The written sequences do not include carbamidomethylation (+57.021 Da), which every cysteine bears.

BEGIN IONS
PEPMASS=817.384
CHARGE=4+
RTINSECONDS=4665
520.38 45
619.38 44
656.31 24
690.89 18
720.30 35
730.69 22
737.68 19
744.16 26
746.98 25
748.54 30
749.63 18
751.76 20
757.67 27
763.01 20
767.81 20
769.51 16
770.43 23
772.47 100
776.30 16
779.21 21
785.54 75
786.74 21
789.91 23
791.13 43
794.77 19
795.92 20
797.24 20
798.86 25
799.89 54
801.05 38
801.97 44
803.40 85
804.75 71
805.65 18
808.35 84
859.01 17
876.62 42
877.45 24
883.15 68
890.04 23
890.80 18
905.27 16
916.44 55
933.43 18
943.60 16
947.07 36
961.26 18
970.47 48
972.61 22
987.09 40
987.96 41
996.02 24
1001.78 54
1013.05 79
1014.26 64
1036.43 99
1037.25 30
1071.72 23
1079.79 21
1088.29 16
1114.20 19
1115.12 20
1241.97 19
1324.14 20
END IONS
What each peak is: 520.38: y5; 619.38: y6; 748.54: y7; 876.62: y8; 933.43: y9; 970.47: y26+++; 987.09: b16++; 1036.43: b17++; 1324.14: b23++; 749.63: y7 M+1; 877.45: y8 M+1
Suggested sequence: DIENQYETQITQ(deam)IEHEVSSSGQEVQSSAK via the M+1 peak (70%); or DIENQYETQITQIEHEVSSSGQ(deam)EVQSSAK via the M+1 peak (5%)
Observed mass: 3265.507 Da (M+1 peak)

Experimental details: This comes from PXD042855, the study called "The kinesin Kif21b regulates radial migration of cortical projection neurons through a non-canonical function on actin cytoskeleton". Species: Mus musculus. The study examines how the kinesin Kif21b controls radial migration of cortical projection neurons, including a role on the actin cytoskeleton. Kif21b was immunoprecipitated from embryonic day 18 mouse cortex, alongside control IgG, to identify interacting proteins by LC-MS/MS. Runs fall into two acquisition batches. Experimental condition: material: brain cortex; time: embryonic day 18. Proteins were proteolysed with trypsin. The fragmentation method was CID, and the measurements were made on Orbitrap Exploris 480. MS2 resolution: low (0.5 m/z tolerance).